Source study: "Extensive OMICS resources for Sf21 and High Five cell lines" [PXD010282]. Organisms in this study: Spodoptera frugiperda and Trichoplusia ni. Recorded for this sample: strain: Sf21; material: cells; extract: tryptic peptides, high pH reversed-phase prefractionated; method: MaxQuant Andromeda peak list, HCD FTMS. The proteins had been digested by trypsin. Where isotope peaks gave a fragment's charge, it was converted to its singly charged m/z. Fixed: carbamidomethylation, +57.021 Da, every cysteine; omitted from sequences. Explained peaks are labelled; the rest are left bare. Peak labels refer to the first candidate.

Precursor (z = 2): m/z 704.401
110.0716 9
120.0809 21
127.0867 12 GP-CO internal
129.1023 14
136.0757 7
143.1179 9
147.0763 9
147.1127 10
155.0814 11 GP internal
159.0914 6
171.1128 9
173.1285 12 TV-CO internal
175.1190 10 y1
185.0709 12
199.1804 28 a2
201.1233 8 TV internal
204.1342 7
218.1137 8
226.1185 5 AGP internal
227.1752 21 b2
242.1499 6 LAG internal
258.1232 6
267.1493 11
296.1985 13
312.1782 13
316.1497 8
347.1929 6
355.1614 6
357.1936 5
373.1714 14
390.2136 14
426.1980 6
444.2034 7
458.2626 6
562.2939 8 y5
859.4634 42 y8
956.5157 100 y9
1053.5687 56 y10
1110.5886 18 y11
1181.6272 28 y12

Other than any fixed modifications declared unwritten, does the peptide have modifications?
No reportable modification.

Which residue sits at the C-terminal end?
R, that is, arginine.

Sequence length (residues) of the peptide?
Residue count: 14.

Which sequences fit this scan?
1. ILAGPPPTVSATQR, very strong

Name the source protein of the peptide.
SFRICE_006839 (LOC118271726, A0A2H1WUU4, Spodoptera frugiperda), residues 461 to 474.

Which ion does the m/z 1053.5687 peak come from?
The annotation at m/z 1053.5687 is y10, which stands for the last 10 residues (PPPTVSATQR), charge 1+.

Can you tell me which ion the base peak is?
The ion y9 accounts for m/z 956.5157: the last 9 residues (PPTVSATQR), charge 1+.

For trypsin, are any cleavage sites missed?
No, none.